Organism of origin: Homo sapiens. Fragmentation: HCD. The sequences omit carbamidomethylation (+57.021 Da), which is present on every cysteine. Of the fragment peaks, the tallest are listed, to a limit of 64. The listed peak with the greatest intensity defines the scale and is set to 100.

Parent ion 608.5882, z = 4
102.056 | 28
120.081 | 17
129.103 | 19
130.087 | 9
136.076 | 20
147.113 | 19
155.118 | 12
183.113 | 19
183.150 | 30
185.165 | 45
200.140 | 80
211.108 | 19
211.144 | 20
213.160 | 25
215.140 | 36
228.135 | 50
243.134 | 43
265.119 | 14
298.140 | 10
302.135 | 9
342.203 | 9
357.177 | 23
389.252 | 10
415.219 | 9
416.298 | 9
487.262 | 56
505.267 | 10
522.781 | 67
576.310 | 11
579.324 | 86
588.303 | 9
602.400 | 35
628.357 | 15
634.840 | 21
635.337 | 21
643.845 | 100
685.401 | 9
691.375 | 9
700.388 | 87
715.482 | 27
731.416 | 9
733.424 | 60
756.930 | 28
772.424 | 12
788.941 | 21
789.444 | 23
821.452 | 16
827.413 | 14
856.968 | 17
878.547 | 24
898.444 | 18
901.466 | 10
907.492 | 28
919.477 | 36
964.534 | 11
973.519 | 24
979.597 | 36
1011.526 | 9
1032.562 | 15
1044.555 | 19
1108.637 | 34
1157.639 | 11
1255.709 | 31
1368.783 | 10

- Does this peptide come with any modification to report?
  No, there is none to report.

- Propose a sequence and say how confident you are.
  1. VLEYLTAEILELAGNAARDNKK - very high

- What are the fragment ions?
  E immonium 102.056; y1-H2O 129.103; y1-NH3 130.087; Y immonium 136.076; y1 147.113; a2 185.165; b2 213.160; internal LT 215.140; internal LE 243.134; internal TAE 302.135; b3 342.203; y3 389.252; internal LTAE 415.219; y9++ 487.262; b4 505.267; y10++ 522.781; y11++ 579.324; y12-H2O++ 634.840; y12-NH3++ 635.337; y12++ 643.845; y13++ 700.388; y6 731.416; y14++ 756.930; b7-H2O 772.424; y15++ 821.452; y16++ 856.968; b8-H2O 901.466; y17++ 907.492; b8 919.477; b18++ 964.534; y9 973.519; b9 1032.562; y10 1044.555; y11 1157.639

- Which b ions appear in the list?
  b2, b3, b4, b8, b9 and b18.

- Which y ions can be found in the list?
  y1, y3, y6, y9, y10, y11, y12, y13, y14, y15, y16 and y17.

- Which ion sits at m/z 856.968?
  The ion y16++ accounts for m/z 856.968: the last 16 residues (AEILELAGNAARDNKK), charge 2+.

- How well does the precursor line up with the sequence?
  Error in ppm: +4.9 (calculated m/z 608.5852).